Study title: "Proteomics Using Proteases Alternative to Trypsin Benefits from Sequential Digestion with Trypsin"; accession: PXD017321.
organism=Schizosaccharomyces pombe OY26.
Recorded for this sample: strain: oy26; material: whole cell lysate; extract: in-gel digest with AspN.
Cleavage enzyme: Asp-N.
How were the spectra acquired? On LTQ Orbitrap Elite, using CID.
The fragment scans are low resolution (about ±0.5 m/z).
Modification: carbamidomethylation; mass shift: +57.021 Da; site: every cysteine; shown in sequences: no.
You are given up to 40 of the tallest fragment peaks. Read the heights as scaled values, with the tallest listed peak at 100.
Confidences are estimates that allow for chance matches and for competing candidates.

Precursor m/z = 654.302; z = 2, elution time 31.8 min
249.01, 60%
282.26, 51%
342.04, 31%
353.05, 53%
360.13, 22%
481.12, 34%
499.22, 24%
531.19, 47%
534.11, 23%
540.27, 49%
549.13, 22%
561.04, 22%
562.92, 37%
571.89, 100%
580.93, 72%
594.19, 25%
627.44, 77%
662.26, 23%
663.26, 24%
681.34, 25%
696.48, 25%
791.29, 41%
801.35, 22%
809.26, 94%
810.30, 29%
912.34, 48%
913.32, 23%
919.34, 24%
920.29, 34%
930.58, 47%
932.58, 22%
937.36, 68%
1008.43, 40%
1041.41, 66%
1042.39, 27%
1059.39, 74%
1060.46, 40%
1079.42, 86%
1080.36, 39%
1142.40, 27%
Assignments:
249.01 y2
594.19 y5
681.34 y6
809.26 y7
937.36 y8
1008.43 y9
1079.42 y10
540.27 y10^2+
499.22 b5
627.44 b6
801.35 b8
1059.39 b10
360.13 y3-H2O
663.26 y6-H2O
919.34 y8-H2O
353.05 b4-H2O
481.12 b5-H2O
1041.41 b10-H2O
1142.40 b11-H2O
580.93 b11^2+ or y11-H2O^2+
810.30 y7 isotope
1060.46 b10 isotope
1080.36 y10 isotope
Matches:
- EVAAQKSSEETE [99%]
Elemental formula: C52H86N14O25 | Calculated monoisotopic mass: 1306.5889 Da | Bond coverage: 8 of 11 | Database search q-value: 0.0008 | Residues the ladder does not order: E1-V2, T11-E12